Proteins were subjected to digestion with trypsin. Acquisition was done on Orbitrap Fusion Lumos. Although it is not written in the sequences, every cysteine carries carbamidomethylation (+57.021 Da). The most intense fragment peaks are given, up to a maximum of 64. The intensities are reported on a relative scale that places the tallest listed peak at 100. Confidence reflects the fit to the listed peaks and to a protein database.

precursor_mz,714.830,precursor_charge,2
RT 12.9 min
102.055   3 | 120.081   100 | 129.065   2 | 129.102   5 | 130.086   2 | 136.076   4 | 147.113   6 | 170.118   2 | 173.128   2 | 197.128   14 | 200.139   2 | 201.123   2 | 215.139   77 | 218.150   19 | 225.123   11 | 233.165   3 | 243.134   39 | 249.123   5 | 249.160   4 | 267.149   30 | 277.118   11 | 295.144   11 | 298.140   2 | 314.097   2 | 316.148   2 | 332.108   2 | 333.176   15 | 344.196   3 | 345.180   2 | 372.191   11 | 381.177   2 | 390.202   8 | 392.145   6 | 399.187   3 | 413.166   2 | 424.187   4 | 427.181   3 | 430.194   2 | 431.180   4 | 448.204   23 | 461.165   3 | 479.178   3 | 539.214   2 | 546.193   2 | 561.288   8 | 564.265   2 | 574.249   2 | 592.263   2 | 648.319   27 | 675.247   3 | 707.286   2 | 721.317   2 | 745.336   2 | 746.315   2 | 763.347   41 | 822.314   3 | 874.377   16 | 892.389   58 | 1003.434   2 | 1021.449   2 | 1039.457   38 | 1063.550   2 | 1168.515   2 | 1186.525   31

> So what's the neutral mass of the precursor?
Mass (neutral) 1427.645 Da, computed as (m/z − 1.00728) × 2.

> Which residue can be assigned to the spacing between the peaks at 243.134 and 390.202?
The gap is 147.068, which matches phenylalanine (F), residue mass 147.068.

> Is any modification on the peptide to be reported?
None to report.

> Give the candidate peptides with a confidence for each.
1. ELFFEDSIDDAK (very strong, 99%)

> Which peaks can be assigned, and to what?
147.11 y1, 218.15 y2, 333.18 y3, 448.20 y4, 561.29 y5, 648.32 y6, 763.35 y7, 892.39 y8, 1039.46 y9, 1186.53 y10, 243.13 b2, 390.20 b3, 129.10 y1-18, 130.09 y1-17, 200.14 y2-18, 201.12 y2-17, 316.15 y3-17, 430.19 y4-18, 431.18 y4-17, 745.34 y7-18, 746.32 y7-17, 874.38 y8-18, 1021.45 y9-18, 1168.52 y10-18, 225.12 b2-18, 372.19 b3-18, 102.06 a1, 215.14 a2, 249.12 int(FE-28), 267.15 int(FF-28), 277.12 int(FE), 295.14 int(FF), 314.10 int(EDS-18), 332.11 int(EDS), 392.15 int(FED), 424.19 int(FFE), 479.18 int(FEDS), 539.21 int(FFED), 120.08 imm F